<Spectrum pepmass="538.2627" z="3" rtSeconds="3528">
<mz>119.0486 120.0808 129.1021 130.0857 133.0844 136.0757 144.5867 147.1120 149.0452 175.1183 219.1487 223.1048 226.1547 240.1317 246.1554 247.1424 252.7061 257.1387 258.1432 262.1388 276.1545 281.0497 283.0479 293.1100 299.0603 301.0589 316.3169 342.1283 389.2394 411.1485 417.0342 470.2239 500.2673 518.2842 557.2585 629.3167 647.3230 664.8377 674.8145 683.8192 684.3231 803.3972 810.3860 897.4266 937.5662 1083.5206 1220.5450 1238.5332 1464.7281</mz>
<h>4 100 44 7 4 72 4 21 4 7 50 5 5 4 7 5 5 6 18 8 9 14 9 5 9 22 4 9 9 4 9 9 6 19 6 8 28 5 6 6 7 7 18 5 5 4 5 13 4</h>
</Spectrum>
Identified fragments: 120.0808 = F immonium | 129.1021 = y1-H2O+ | 130.0857 = y1-NH3+ | 136.0757 = Y immonium | 147.1120 = y1+ | 219.1487 = a2+ | 226.1547 = int KP | 247.1424 = b2+ | 258.1432 = y2-H2O+ | 276.1545 = y2+ | 293.1100 = int YE | 342.1283 = int PED | 389.2394 = y3+ | 470.2239 = int KPED | 500.2673 = y4-H2O+ | 518.2842 = y4+ | 629.3167 = y5-H2O+ | 647.3230 = y5+ | 674.8145 = y11-H2O++ | 683.8192 = y11++ | 684.3231 = y11++ M+1 | 803.3972 = b7+ | 810.3860 = y6+ | 897.4266 = y7+ | 1220.5450 = y10-H2O+ | 1238.5332 = y10+
Sequence: FVKPEDSYEELEK, probability 0.99
Molecular formula: C73H109N15O26 | Calculated mass: 1611.7668 Da | Precursor error: -0.3 ppm | Source protein: Serine--tRNA ligase (serS, P37464) | Organism: Bacillus subtilis | Neutral mass: 1611.766 Da | Residues whose order the peaks leave open: F1-V2, P4-D6

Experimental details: Species in the dataset: Escherichia coli and Bacillus subtilis subsp. subtilis 6051-HGW. Sample conditions: strain: ATCC 6051; material: cells; medium: Bacillus minimal medium with glucose; treatment: glucose-2-13C labeling; dose: 0% 13C2 glucose (natural abundance). Protease for the digest: trypsin. Instrument and fragmentation method: Q Exactive Plus, HCD.